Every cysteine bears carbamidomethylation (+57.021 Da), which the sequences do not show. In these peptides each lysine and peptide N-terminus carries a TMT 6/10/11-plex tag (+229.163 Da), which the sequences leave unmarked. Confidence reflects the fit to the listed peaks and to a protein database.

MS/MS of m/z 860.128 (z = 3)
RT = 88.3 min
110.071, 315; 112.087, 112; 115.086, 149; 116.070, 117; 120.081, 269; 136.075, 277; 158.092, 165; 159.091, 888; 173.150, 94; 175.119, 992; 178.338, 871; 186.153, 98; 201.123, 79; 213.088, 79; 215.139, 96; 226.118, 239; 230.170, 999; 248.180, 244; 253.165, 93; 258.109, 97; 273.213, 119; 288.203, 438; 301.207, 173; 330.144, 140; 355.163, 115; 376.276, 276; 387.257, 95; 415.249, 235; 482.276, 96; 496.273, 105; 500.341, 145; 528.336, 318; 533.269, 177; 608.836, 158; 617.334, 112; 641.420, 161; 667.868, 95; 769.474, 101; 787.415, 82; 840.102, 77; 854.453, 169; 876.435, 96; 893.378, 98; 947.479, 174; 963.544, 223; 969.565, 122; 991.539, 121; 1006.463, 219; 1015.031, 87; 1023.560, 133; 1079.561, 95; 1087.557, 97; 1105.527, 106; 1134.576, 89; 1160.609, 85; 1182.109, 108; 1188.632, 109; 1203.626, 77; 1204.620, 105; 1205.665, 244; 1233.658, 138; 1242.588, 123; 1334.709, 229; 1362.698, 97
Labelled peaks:
imm(R-NH3)	112.087
y1-NH3	158.092
y1	175.119
tag ion	230.170
a1	273.213
b1	301.207
a2	387.257
b2	415.249
a3	500.341
b3	528.336
y4	533.269
y10(2+)	608.836
b4	641.420
b5	769.474
prec-NH3(3+)	854.453
y7	876.435
y8	947.479
a7	963.544
b7	991.539
b16-NH3(2+)	1015.031
b16(2+)	1023.560
a9	1205.665
b9	1233.658
a10	1334.709
b10	1362.698
Matches: {"ANLLQAEIEELRATLEQTER, carrying a sodium ion in place of a proton (+21.982 Da) at an undetermined site": "fairly confident, 90%"}
Neutral mass: 2577.362 Da

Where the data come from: Sample origin: Homo sapiens. Recorded for this sample: material: lower extremity artery. The protease here was trypsin. Fragmentation: HCD; instrument: TripleTOF 5600.